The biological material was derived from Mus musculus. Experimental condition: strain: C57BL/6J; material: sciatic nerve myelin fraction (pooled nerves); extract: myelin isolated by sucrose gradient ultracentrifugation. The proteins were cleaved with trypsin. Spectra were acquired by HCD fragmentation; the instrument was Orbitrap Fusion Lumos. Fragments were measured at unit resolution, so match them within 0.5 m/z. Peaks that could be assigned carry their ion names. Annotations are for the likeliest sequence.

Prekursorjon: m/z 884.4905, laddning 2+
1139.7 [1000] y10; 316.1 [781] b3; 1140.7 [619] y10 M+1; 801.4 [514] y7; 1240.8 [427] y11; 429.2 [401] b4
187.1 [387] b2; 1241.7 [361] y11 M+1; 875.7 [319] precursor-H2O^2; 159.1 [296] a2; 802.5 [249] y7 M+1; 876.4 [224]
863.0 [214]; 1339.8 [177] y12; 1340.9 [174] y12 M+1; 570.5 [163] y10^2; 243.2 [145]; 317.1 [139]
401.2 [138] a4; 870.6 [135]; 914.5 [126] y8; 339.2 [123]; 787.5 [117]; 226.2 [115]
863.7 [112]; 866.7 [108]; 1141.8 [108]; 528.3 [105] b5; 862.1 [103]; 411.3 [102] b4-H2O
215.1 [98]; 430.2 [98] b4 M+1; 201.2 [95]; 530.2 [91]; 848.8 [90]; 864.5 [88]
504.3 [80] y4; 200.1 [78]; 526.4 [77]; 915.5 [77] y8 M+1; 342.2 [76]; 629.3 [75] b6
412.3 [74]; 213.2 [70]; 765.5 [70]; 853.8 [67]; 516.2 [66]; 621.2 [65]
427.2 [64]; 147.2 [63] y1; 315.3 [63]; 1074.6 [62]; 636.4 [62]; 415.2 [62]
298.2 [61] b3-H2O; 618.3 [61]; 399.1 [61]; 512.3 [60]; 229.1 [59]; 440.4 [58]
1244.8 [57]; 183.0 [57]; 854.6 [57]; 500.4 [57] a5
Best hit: SVEIVTPQLPTVEVEK
Assignment confidence: almost certain
Modified residues: none; Theoretical neutral mass: 1766.9666 Da; Precursor error: -0.1 ppm; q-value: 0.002; Protein: Periaxin (Prx, O55103); Location: 848-863; Protein's organism: Mus musculus; Precursor neutral mass: 1766.966 Da; Specificity: one end was not made by the enzyme; Order not shown by the fragments: S1-V2, P7-Q8, P10-V12, E13-E15